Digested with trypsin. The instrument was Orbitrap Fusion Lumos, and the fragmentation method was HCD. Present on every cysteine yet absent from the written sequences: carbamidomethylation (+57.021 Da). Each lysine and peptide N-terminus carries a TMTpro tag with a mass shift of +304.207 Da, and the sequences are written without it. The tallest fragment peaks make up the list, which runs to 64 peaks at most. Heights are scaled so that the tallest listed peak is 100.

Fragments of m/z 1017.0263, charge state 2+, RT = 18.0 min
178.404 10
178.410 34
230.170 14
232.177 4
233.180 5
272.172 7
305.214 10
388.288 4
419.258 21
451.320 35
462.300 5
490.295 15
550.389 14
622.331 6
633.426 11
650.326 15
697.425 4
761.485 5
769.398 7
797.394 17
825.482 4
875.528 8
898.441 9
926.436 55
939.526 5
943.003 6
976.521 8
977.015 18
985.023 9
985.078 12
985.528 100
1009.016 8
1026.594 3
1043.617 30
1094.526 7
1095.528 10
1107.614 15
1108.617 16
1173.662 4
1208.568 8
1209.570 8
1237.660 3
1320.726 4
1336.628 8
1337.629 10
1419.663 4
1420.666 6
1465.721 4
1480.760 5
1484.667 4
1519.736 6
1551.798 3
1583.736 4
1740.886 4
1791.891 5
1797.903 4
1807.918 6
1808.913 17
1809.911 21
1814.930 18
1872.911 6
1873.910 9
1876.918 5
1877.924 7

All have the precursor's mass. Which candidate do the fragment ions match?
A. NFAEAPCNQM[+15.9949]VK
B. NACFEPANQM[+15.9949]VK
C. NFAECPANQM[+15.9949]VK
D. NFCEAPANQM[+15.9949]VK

Option B.

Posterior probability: 0.99
Matched peaks:
- 305.214: cleaved tag
- 419.258: b1
- 451.320: y1
- 462.300: a2
- 490.295: b2
- 550.389: y2
- 622.331: a3
- 633.426: y3-CH4SO
- 650.326: b3
- 697.425: y3
- 761.485: y4-CH4SO
- 769.398: a4
- 797.394: b4
- 825.482: y4
- 875.528: y5-CH4SO
- 898.441: a5
- 926.436: b5
- 939.526: y5
- 985.023: prec-CH4SO++
- 1043.617: y7-CH4SO
- 1094.526: b7
- 1107.614: y7
- 1108.617: y7 iso1
- 1208.568: b8
- 1209.570: b8 iso1
- 1336.628: b9
- 1337.629: b9 iso1
- 1419.663: b10-CH4SO